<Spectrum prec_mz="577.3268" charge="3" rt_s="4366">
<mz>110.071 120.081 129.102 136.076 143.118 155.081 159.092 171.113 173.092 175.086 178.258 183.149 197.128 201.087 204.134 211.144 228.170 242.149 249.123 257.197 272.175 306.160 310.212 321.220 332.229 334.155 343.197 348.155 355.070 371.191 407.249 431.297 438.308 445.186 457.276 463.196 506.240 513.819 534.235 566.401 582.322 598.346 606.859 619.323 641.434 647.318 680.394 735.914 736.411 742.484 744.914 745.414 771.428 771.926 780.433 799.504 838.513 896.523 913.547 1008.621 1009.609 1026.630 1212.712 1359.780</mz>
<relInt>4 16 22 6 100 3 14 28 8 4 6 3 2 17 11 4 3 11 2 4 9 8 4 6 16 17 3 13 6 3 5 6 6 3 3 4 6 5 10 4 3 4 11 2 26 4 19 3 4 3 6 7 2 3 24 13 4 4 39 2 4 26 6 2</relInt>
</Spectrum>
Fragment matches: y(2) at 204.134, y(3) at 332.229, y(4) at 431.297, y(6) at 641.434, y(6) 2+ at 321.220, y(7) at 742.484, y(8) at 799.504, y(9) at 913.547, y(9) 2+ at 457.276, y(10) at 1026.630, y(10) 2+ at 513.819, y(11) at 1212.712, y(11) 2+ at 606.859, y(12) at 1359.780, y(12) 2+ at 680.394, y(13) 2+ at 744.914, y(14) 2+ at 780.433, b(2) at 171.113, b(3) at 242.149, b(4) at 371.191, y(9)-NH3 at 896.523, y(10)-H2O at 1008.621, y(10)-NH3 at 1009.609, y(11)-NH3 2+ at 598.346, y(13)-H2O 2+ at 735.914, y(14)-H2O 2+ at 771.428, y(14)-NH3 2+ at 771.926, a(2) at 143.118, a(4) at 343.197, internal AE-CO at 173.092, internal PL-CO at 183.149, internal AE at 201.087, internal PL at 211.144, internal VK at 228.170, internal KK at 257.197, internal FW-CO at 306.160, internal PLV at 310.212, internal FW at 334.155, internal AEF at 348.155, internal PLVK at 438.308, internal EFW-H2O at 445.186, internal EFW at 463.196, internal AEFW at 534.235, internal PLVKK at 566.401, imm F at 120.081, imm W at 159.092, y(13)-H2O 2+ isotope at 736.411, y(13) 2+ isotope at 745.414
Candidate peptides:
1) GIAEFWINGTPLVKKG | 99%
Calculated monoisotopic mass: 1728.9563 Da; Mass error: +1.3 ppm; Matched intensity: 86%; Bond coverage: 12 of 15; Taxon: Homo sapiens; Order not fixed by the main ion series: G1-I2, P11-L12, K15-G16

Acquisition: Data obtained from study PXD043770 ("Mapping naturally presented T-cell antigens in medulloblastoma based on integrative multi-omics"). Sample organism: Homo sapiens. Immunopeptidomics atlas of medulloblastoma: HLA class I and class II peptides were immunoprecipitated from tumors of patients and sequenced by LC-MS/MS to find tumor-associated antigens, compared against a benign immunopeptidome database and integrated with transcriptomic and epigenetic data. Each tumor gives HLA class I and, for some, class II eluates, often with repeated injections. The sample: material: brain tumor tissue; clinical group: medulloblastoma; extract: HLA class II immunoprecipitation (Tü39 and L243). Enzyme: none (no digestion step). Acquired on Orbitrap Fusion Lumos with HCD.